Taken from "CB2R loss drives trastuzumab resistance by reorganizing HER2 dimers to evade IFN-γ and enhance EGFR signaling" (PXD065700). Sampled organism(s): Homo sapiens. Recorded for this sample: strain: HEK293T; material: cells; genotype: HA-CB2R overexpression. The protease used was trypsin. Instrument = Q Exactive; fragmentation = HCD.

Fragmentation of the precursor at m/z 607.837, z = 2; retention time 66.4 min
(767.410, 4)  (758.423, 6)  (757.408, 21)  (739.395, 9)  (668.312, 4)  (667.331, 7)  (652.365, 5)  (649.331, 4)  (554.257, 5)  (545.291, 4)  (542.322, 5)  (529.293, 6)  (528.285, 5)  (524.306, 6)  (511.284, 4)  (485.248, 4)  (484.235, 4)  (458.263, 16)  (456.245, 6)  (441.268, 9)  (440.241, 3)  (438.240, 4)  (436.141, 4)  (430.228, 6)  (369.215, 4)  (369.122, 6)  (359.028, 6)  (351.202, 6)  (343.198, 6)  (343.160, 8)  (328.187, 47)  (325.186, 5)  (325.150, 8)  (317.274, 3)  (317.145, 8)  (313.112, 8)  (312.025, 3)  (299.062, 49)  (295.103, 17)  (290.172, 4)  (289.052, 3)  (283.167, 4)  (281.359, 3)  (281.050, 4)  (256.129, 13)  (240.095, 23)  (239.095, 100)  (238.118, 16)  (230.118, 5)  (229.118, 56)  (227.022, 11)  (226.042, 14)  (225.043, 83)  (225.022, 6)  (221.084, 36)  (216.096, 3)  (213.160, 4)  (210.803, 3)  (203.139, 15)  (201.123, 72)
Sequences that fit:
#1 DIVLTQSPASLA	secure, 99%
Elemental formula: C53H91N13O19
Calculated mass: 1213.6554 Da
Bonds covered: 8 of 11
Neutral mass: 1213.659 Da
Termini: one end was not made by the enzyme
Identified fragments: 201.123 (a2); 203.139 (y2); 229.118 (b2); 238.118 (int SPA-H2O); 256.129 (int SPA); 290.172 (y3); 317.145 (int TQS); 328.187 (b3); 343.160 (int SPAS); 343.198 (y4-H2O); 369.215 (int PASL); 430.228 (int LTQS); 441.268 (b4); 458.263 (y5); 524.306 (b5-H2O); 542.322 (b5); 545.291 (y6); 652.365 (b6-H2O); 739.395 (b7-H2O); 757.408 (b7)